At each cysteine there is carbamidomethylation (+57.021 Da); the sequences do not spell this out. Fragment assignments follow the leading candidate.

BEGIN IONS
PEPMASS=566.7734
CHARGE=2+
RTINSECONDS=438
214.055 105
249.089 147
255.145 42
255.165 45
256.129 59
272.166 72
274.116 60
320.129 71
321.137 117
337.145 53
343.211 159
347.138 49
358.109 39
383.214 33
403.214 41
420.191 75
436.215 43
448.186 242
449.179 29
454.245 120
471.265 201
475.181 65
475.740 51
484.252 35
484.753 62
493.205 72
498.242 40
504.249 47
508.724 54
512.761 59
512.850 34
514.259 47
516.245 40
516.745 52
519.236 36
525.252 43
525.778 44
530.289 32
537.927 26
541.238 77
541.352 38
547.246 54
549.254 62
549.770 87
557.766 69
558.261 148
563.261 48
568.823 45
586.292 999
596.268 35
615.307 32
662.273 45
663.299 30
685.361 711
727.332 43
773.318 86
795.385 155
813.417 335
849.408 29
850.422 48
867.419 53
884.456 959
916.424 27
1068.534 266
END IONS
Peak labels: {"y3 +APR": 343.211, "y4 +Q": 471.265, "y5 +D": 586.292, "y6 +V": 685.361, "y7 +Q": 813.417, "y8 +A": 884.456, "y9^2 +M[Oxidation]": 516.245, "b2 +TM[Oxidation]": 249.089, "b3 +A": 320.129, "b4 +Q": 448.186, "b5 +V": 547.246, "b6 +D": 662.273, "y2-NH3": 255.145, "y4-NH3": 454.245, "y8-NH3": 867.419, "y9-CH4SO^2": 484.252, "b3-CH4SO": 256.129, "b7-NH3": 773.318, "a4": 420.191, "p-H2O^2": 557.766, "p-NH3^2": 558.261, "int. M[Oxidation]AQ": 347.138}
Match: TM[Oxidation]AQVDQAPR 99%
Modifications: oxidation on M2; Molecular formula: C45H77N15O17S; Precursor mass error: -1.8 ppm; Share of listed intensity explained: 66%; Backbone bonds with an ion: 7 of 9; Source protein: Translation initiation factor IF-3 (infC, B2UMJ5); Protein positions: 160-169; Species: Akkermansia muciniphila; Precursor neutral mass: 1131.532 Da; Order not shown by the fragments: A8-R10

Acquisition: This one is from Akkermansia muciniphila ATCC BAA-835. Sample details: strain: ATCC BAA-835; treatment: monoculture; medium: BHI base medium; material: cell pellet; time: 24 h. Proteins were digested with trypsin. Instrument: timsTOF Pro.